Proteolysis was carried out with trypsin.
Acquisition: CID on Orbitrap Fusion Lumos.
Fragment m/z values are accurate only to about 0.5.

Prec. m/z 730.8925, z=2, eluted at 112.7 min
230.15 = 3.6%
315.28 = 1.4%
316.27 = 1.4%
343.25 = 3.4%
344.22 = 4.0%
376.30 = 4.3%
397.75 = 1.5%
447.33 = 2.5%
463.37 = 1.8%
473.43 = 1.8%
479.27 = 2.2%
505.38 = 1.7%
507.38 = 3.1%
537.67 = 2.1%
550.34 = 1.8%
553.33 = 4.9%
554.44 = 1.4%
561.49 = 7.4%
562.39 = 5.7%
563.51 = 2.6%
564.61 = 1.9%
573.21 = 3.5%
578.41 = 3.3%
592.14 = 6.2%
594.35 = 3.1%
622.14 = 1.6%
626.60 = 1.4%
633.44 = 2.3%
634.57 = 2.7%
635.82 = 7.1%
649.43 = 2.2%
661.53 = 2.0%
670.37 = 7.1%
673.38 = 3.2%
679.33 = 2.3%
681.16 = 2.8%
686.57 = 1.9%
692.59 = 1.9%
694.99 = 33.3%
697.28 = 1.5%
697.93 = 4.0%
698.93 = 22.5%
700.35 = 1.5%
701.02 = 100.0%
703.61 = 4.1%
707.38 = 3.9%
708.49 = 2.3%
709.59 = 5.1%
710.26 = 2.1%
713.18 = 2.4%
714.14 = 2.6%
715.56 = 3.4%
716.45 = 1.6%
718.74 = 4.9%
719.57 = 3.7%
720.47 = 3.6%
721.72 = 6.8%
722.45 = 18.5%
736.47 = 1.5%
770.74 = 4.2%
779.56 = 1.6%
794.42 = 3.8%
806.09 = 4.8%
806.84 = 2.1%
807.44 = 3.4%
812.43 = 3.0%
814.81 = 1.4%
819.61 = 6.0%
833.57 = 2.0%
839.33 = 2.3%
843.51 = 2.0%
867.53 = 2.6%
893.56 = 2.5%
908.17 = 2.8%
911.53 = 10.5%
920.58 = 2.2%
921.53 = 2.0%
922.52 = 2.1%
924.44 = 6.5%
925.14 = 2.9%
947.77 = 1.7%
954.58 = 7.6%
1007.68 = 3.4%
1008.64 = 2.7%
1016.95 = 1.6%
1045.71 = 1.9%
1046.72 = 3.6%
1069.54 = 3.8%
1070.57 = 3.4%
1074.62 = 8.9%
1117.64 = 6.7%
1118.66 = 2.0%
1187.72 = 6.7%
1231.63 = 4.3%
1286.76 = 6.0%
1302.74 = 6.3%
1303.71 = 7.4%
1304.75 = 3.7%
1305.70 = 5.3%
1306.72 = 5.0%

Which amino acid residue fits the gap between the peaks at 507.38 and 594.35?
A gap of 86.97 fits serine (S), residue mass 87.03.

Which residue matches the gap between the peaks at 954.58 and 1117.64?
Observed difference: 163.06. Matching residue: tyrosine (Y). Residue mass: 163.06.

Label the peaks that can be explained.
649.43 y5 | 867.53 y7 | 954.58 y8 | 1117.64 y9 | 344.22 b1 | 507.38 b2 | 594.35 b3 | 812.43 b5 | 911.53 b6 | 1074.62 b7 | 1187.72 b8 | 1286.76 b9 | 707.38 b4-H2O | 794.42 b5-H2O | 893.56 b6-H2O | 479.27 a2 | 1118.66 y9 isotope

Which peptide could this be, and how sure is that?
(+229.16)-NYSMSVYLVR (99%)

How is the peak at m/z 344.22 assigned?
The annotation at m/z 344.22 is b1, which stands for the first residue (N), charge 1+.

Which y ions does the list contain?
y5, y7, y8 and y9.

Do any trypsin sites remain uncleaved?
Zero.

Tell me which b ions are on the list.
b1, b2, b3, b5, b6, b7, b8 and b9.